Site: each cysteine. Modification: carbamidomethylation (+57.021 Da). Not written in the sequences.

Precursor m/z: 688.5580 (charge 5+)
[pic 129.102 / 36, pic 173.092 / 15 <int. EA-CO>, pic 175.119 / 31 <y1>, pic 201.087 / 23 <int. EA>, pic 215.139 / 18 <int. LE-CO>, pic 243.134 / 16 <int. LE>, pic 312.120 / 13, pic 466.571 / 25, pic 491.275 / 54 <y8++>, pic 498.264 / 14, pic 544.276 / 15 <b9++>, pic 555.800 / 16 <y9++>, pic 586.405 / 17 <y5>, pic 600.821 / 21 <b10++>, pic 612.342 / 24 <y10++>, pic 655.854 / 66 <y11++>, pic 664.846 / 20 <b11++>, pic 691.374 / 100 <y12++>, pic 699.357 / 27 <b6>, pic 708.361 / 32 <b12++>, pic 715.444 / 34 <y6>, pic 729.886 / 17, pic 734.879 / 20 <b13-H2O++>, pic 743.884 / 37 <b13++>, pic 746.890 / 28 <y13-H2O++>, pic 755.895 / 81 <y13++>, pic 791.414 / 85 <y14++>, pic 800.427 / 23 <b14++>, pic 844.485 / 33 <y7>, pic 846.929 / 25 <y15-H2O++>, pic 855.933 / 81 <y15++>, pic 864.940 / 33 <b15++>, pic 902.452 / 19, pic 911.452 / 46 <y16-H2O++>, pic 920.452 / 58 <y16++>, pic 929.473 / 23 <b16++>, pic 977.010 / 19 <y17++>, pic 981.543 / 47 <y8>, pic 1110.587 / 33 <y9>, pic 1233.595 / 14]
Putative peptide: KQLEAEKMELQSALEEAEASLEHEEGKILR, almost certain, 99%
Calculated monoisotopic mass: 3437.7348 Da | Mass error: +5.5 ppm | Explained intensity: 90% | Bond coverage: 19 of 29

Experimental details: Sample species: Homo sapiens. Sample conditions: clinical group: histologically normal; time: fetal; material: heart; extract: basic reversed-phase peptide fractionation; method: basic reversed-phase fractionation, LTQ Orbitrap Elite; fraction: 25. The protease here was trypsin. Frag. method: HCD.